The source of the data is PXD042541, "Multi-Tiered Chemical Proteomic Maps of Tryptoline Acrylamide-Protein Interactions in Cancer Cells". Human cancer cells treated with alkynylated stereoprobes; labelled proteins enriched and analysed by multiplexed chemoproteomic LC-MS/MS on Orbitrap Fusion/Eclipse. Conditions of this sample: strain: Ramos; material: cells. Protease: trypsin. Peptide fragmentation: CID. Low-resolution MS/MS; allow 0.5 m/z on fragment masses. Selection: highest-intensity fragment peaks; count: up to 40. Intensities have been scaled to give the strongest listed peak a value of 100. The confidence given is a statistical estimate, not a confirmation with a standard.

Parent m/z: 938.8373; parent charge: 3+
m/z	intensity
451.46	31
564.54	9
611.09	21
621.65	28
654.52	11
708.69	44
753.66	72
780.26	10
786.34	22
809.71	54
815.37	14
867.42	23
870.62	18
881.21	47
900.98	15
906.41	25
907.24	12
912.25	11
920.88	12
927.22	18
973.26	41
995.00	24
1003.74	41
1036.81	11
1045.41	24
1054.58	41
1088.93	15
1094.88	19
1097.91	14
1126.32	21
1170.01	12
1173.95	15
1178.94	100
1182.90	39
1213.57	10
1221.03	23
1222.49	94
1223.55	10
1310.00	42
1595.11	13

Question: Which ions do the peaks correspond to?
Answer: y1 at 451.46, y2 at 564.54, y9 2+ at 611.09, y3 at 621.65, y10 2+ at 654.52, y4 at 708.69, y12 2+ at 753.66, y21 3+ at 786.34, y5 at 809.71, y22 3+ at 815.37, y24 3+ at 867.42, b9 at 870.62, y15 2+ at 881.21, y25 3+ at 900.98, y17 2+ at 973.26, b21 2+ at 1003.74, y7 at 1036.81, b22-H2O 2+ at 1045.41, b23-H2O 2+ at 1088.93, y19 2+ at 1094.88, b23 2+ at 1097.91, b24 2+ at 1126.32, y21-H2O 2+ at 1170.01, b25-H2O 2+ at 1173.95, y21 2+ at 1178.94, b25 2+ at 1182.90, y22-H2O 2+ at 1213.57, y9 at 1221.03, y22 2+ at 1222.49, b17 at 1595.11

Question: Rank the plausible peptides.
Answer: NTGVSPASRPSPGTPTSPSNLTSGLK[TMTpro], 0.99

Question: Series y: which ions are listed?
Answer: y1, y2, y3, y4, y5, y7, y9, y10, y12, y15, y17, y19, y21, y22, y24 and y25.

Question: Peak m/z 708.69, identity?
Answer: The annotation at m/z 708.69 is y4, which stands for the last 4 residues (SGLK), charge 1+.

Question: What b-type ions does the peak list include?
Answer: b9, b17, b21, b23, b24 and b25.